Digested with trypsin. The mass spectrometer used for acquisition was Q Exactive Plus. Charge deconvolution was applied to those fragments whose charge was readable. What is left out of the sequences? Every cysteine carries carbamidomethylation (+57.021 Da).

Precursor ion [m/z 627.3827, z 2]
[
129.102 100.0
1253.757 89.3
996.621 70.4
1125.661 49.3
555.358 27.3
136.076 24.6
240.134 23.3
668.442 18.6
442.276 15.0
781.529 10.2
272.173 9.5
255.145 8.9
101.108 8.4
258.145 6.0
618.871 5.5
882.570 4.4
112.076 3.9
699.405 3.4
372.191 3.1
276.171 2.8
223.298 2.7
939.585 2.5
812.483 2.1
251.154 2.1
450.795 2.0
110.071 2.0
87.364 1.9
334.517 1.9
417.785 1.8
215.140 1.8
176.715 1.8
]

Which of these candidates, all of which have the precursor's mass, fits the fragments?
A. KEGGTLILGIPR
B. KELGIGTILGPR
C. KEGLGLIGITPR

Answer: A, KEGGTLILGIPR. Matched fragment ions of the b and y series: 13 for A, 8 for B and 5 for C.

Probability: 99%
Ion assignments:
1253.76	parent
996.62	y10
1125.66	y11
555.36	y5
240.13	b2-H2O
668.44	y6
442.28	y4
781.53	y7
272.17	y2
255.15	y2-NH3
101.11	a1
258.15	b2
618.87	parent-NH3²⁺
882.57	y8
699.41	b7
372.19	b4
939.59	y9
812.48	b8
215.14	int TL